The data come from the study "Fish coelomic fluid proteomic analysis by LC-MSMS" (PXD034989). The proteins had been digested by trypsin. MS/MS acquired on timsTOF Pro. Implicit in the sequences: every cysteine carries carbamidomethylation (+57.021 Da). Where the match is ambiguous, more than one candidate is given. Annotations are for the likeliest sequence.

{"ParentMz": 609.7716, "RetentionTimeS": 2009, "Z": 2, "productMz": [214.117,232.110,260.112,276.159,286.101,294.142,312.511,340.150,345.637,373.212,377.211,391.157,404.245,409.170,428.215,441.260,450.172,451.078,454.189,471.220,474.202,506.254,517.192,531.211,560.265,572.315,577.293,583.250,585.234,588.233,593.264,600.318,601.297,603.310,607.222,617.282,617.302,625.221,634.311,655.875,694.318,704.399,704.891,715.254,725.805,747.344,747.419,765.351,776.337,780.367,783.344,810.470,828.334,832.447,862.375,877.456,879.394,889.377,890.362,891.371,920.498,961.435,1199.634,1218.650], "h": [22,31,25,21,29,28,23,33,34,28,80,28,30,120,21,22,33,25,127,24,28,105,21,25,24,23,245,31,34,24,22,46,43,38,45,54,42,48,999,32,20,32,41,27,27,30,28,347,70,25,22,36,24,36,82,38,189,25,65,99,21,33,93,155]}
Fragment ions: 214.12 int(VN), 340.15 b(3)+, 377.21 y(3)+, 454.19 b(4)+, 474.20 int(EVNM), 506.25 y(4)+, 560.27 y(5)-NH3+, 577.29 y(5)+, 585.23 b(5)+, 617.28 y(6)-NH3+, 625.22 b(6)-NH3+, 634.31 y(6)+, 747.34 y(7)-H2O+, 765.35 y(7)+, 879.39 y(8)+, 961.44 y(9)-NH3+
Match: [-17.0265]-QEVNMGAETTR - 99%
Modified residues: cyclisation to pyroglutamate on the N-terminus | Calculated monoisotopic mass: 1217.5347 Da | Precursor error: -4.9 ppm | Explained intensity: 56% | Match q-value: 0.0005 | From protein: Complement C3-like (LOC116042833, A0A8C9WYS2) | Location: 878-888 | Order not shown by the fragments: Q1-V3, T9-R11